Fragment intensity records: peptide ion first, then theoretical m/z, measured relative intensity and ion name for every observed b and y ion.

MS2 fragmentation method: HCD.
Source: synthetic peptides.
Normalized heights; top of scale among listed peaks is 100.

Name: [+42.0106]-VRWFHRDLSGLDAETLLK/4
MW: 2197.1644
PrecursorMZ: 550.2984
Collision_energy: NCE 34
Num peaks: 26
147.113 9 y(1)+
187.144 3 y(3)++
260.197 14 y(2)+
298.187 2 b(2)+
347.179 5 b(7)+++
373.281 6 y(3)+
384.874 2 b(8)+++
413.884 4 b(9)+++
432.891 7 b(10)+++
462.751 2 b(6)++
474.329 20 y(4)+
484.267 2 b(3)+
508.928 7 b(12)+++
520.265 17 b(7)++
576.807 3 b(8)++
603.371 18 y(5)+
620.323 8 b(9)++
634.335 4 y(16)+++
648.833 100 b(10)++
674.408 18 y(6)+
705.375 17 b(11)++
762.889 50 b(12)++
789.435 21 y(7)+
798.408 5 b(13)++
862.929 3 b(14)++
913.453 2 b(15)++

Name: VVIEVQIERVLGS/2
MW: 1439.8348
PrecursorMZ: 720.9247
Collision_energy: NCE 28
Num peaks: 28
106.050 2 y(1)+
163.071 8 y(2)+
199.144 70 b(2)+
276.155 12 y(3)+
312.228 24 b(3)+
375.224 3 y(4)+
441.271 47 b(4)+
451.259 1 y(8)++
500.793 5 y(9)++
531.325 15 y(5)+
533.816 100 b(9)++
540.339 15 b(5)+
583.351 26 b(10)++
621.856 7 y(11)++
639.893 2 b(11)++
660.367 30 y(6)+
668.398 15 b(6)+
773.452 32 y(7)+
781.482 6 b(7)+
901.510 61 y(8)+
910.524 3 b(8)+
1000.579 39 y(9)+
1066.625 14 b(9)+
1129.621 39 y(10)+
1165.694 42 b(10)+
1242.705 34 y(11)+
1278.778 6 b(11)+
1341.774 2 y(12)+

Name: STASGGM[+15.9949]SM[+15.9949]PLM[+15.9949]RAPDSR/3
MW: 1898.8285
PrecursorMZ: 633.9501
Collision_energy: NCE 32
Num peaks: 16
175.119 4 y(1)+
189.087 31 b(2)+
260.124 7 b(3)+
262.151 100 y(2)+
347.156 6 b(4)+
424.706 1 y(7)++
474.231 4 y(4)+
529.774 25 y(9)++
545.268 3 y(5)+
603.292 8 y(10)++
646.808 27 y(11)++
720.326 7 y(12)++
748.836 16 y(13)++
777.347 40 y(14)++
820.863 43 y(15)++
856.382 26 y(16)++

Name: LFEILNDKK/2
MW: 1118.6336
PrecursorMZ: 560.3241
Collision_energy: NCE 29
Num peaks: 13
147.113 24 y(1)+
261.160 38 b(2)+
275.208 31 y(2)+
390.202 21 b(3)+
430.248 9 y(7)++
503.286 12 b(4)+
503.782 34 y(8)++
504.278 46 y(4)+
617.362 31 y(5)+
730.446 37 y(6)+
845.440 4 b(7)+
859.488 100 y(7)+
1006.557 27 y(8)+

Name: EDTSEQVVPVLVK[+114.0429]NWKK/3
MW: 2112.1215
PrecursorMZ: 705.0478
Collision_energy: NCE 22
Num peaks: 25
147.113 5 y(1)+
245.077 14 b(2)+
346.124 7 b(3)+
409.238 1 y(5)++
433.157 3 b(4)+
458.772 2 y(6)++
515.314 3 y(7)++
562.199 5 b(5)+
575.330 2 y(4)+
613.374 49 y(9)++
662.909 55 y(10)++
690.258 2 b(6)+
712.443 78 y(11)++
776.472 100 y(12)++
789.326 6 b(7)+
817.468 4 y(5)+
840.993 50 y(13)++
884.509 41 y(14)++
888.395 2 b(8)+
916.536 2 y(6)+
935.033 32 y(15)++
992.547 4 y(16)++
1029.620 3 y(7)+
1225.742 19 y(9)+
1324.810 2 y(10)+

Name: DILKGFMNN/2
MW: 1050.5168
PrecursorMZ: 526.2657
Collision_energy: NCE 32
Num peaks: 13
133.061 100 y(1)+
229.118 71 b(2)+
247.104 38 y(2)+
342.202 13 b(3)+
378.144 8 y(3)+
470.297 3 b(4)+
527.319 11 b(5)+
582.234 4 y(5)+
674.387 28 b(6)+
710.329 26 y(6)+
805.428 19 b(7)+
823.413 68 y(7)+
919.471 11 b(8)+

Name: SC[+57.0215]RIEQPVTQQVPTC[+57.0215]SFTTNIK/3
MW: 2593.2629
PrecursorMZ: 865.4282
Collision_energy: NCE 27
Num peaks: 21
147.113 3 y(1)+
436.208 3 b(7)++
485.742 8 b(8)++
536.266 5 b(9)++
576.335 5 y(5)+
584.787 28 y(10)++
600.296 8 b(10)++
634.321 5 y(11)++
646.298 10 b(5)+
664.325 28 b(11)++
713.859 20 b(12)++
774.356 30 b(6)+
810.436 7 y(7)+
970.466 33 y(8)+
1071.514 15 y(9)+
1168.567 100 y(10)+
1199.584 8 b(10)+
1267.635 8 y(11)+
1327.642 8 b(11)+
1395.694 3 y(12)+
1426.711 13 b(12)+

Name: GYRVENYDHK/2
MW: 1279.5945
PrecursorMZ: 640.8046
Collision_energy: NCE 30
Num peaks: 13
147.113 12 y(1)+
221.092 1 b(2)+
284.172 45 y(2)+
377.193 4 b(3)+
399.199 3 y(3)+
567.752 28 b(9)++
605.304 5 b(5)+
719.347 5 b(6)+
805.348 1 y(6)+
882.410 5 b(7)+
904.416 3 y(7)+
997.437 100 b(8)+
1134.496 12 b(9)+

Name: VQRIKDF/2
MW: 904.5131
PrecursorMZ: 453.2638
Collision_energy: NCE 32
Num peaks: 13
166.086 100 y(1)+
228.134 9 b(2)+
281.113 25 y(2)+
370.724 43 b(6)++
384.235 24 b(3)+
403.730 5 y(6)++
409.208 9 y(3)+
497.319 14 b(4)+
522.292 3 y(4)+
625.414 41 b(5)+
678.393 19 y(5)+
740.441 17 b(6)+
806.452 28 y(6)+

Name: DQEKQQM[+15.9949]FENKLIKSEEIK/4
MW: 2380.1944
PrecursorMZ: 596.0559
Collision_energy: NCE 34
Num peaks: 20
147.113 100 y(1)+
244.093 54 b(2)+
260.197 58 y(2)+
367.208 7 y(6)++
373.135 8 b(3)+
389.239 8 y(3)+
518.282 7 y(4)+
584.978 5 y(14)+++
601.361 10 y(10)++
605.314 43 y(5)+
629.289 13 b(5)+
665.882 10 y(11)++
670.363 15 y(16)+++
713.377 21 y(17)+++
733.409 34 y(6)+
739.417 26 y(12)++
812.934 9 y(13)++
846.493 28 y(7)+
932.467 6 b(15)++
959.577 14 y(8)+